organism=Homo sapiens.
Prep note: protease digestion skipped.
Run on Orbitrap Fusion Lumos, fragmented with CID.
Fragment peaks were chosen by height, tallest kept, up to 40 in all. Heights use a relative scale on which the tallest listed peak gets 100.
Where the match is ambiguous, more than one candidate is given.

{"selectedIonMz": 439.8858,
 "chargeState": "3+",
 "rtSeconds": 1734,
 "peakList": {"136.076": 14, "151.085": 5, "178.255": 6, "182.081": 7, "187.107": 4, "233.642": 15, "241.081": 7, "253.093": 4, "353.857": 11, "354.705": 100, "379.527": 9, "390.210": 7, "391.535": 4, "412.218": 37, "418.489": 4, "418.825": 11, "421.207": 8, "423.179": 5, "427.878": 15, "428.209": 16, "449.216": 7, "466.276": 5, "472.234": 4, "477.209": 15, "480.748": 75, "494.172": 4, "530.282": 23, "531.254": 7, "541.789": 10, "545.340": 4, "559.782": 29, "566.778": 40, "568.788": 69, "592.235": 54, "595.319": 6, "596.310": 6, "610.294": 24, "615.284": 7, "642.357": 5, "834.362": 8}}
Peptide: EEVHDLERKY (confidence 99%)
Formula: C57H88N16O20
Precursor error: -0.4 ppm
Matched intensity: 70%
Cleavages seen: 7 of 9
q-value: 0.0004
Neutral mass: 1316.636 Da
Residues the ladder does not order: R8-K9
Explained peaks: 182.081: y1 +Y, 466.276: y3 +RK, 233.642: y3++, 595.319: y4 +E, 354.705: y5++ +L, 412.218: y6++ +D, 480.748: y7++ +H, 530.282: y8++ +V, 353.857: y8+++, 568.788: b9++, 472.234: y7-NH3++, 241.081: b2-H2O, 477.209: b4-H2O, 592.235: b5-H2O, 834.362: b7-H2O, 559.782: b9-H2O++, 253.093: int HD, 136.076: imm. Y